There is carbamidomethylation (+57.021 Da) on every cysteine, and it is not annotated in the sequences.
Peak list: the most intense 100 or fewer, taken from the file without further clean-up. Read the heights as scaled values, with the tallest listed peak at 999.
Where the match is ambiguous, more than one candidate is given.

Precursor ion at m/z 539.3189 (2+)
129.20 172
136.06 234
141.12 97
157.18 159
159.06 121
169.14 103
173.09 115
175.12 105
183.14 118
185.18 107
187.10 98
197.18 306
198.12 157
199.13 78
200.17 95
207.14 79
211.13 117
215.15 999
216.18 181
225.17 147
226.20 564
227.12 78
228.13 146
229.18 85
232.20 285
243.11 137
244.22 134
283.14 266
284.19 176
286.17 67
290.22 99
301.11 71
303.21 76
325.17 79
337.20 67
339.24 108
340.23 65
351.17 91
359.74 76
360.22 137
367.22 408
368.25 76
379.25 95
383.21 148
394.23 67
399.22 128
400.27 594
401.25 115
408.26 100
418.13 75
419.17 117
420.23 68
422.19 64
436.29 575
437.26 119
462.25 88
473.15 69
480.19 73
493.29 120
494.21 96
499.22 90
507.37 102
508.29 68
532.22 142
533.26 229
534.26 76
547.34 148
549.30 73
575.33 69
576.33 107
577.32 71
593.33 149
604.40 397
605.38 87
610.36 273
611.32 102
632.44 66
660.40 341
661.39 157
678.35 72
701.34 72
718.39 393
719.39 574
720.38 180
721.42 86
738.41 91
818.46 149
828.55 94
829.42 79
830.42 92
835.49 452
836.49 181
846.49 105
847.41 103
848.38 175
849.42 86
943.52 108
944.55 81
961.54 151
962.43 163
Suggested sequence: ELPKPLPANV
Certainty: very strong
Elemental formula: C50H84N12O14
Calculated mass: 1076.6230 Da
Cleavages seen: 6 of 9
Protein: ATP-dependent Clp protease proteolytic subunit (Tery_1246, Q116I1)
Protein positions: 220-229
Protein's organism: Trichodesmium erythraeum
Peak identities: a2 (215.15); b2-H2O (225.17); y2 (232.20); b2 (243.11); y3-NH3 (286.17); y3 (303.21); y4-NH3 (383.21); y4 (400.27); y4 13C (401.25); b5-H2O (547.34); y6 (610.36); y6 13C (611.32); b6-H2O (660.40); b6 (678.35); y7 (738.41); b8-H2O (828.55); y8 (835.49); y8 13C (836.49); b8 (846.49); b9-NH3 (943.52); b9-NH3 13C (944.55)

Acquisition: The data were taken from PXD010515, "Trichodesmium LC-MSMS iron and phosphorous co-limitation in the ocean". The sample was prepared from Trichodesmium erythraeum IMS101. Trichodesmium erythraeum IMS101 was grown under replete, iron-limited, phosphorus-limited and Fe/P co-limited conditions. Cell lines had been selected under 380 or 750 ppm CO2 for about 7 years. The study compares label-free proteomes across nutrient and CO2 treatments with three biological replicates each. Sample conditions: strain: IMS101. Peptides were generated by digestion with trypsin. Acquisition was done on Orbitrap Fusion. Fragment m/z values are accurate only to about 0.5.